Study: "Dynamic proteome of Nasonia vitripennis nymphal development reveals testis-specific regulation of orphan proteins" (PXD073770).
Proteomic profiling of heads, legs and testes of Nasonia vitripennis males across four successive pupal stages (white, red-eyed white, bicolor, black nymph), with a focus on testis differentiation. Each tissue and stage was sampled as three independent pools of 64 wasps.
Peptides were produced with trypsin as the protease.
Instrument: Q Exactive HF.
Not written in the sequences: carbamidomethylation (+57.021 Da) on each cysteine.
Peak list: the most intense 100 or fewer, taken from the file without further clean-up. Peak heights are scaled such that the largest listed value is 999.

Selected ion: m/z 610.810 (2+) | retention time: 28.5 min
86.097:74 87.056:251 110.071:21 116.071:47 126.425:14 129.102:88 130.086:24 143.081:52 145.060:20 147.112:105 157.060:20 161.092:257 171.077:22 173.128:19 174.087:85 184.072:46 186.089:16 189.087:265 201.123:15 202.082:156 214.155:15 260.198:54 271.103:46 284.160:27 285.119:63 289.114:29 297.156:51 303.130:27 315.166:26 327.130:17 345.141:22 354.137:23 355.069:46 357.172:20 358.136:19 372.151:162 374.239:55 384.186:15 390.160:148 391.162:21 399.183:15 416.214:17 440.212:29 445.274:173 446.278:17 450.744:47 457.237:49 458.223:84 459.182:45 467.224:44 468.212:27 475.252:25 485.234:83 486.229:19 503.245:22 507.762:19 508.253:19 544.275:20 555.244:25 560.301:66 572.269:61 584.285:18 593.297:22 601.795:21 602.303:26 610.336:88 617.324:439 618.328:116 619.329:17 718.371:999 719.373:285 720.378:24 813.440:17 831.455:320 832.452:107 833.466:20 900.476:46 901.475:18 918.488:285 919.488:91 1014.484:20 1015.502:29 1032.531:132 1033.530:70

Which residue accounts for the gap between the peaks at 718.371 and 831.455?
With a residue mass of 113.084, leucine or isoleucine (L/I) matches the gap of 113.084.

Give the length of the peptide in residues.
12 residues in total.

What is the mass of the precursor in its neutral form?
With 1.00728 as the proton mass, (m/z − 1.00728) × 2 = 1219.605 Da.

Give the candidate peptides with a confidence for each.
TSNSLTGDANIK, probability 0.99

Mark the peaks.
y1 (147.112) | y2 (260.198) | y3 (374.239) | y4 (445.274) | y5 (560.301) | y6 (617.324) | y7 (718.371) | y8 (831.455) | y9 (918.488) | y10 (1032.531) | b2 (189.087) | b3 (303.130) | b4 (390.160) | b5 (503.245) | y1-H2O (129.102) | y1-NH3 (130.086) | y8-H2O (813.440) | y9-H2O (900.476) | y9-H2O++ (450.744) | y10-NH3 (1015.502) | y10-H2O++ (507.762) | y10-NH3++ (508.253) | b2-H2O (171.077) | b3-H2O (285.119) | b4-H2O (372.151) | b5-H2O (485.234) | a2 (161.092) | a5 (475.252) | internal SL-CO (173.128) | internal SN-CO (174.087) | internal SN-H2O (184.072) | internal AN (186.089) | internal SL (201.123) | internal SN (202.082) | internal SNS-H2O (271.103) | internal SNS (289.114) | internal NSL-H2O (297.156) | internal NSL (315.166) | internal TGDA (345.141) | internal GDAN (358.136) | internal NSLT (416.214) | imm. L/I (86.097) | imm. N (87.056) | b4 M+1 (391.162) | y4 M+1 (446.278) | y6 M+1 (618.328) | y6 M+2 (619.329) | y7 M+1 (719.373) | y7 M+2 (720.378) | y8 M+1 (832.452) | y9-H2O M+1 (901.475) | y9 M+1 (919.488) | y10 M+1 (1033.530)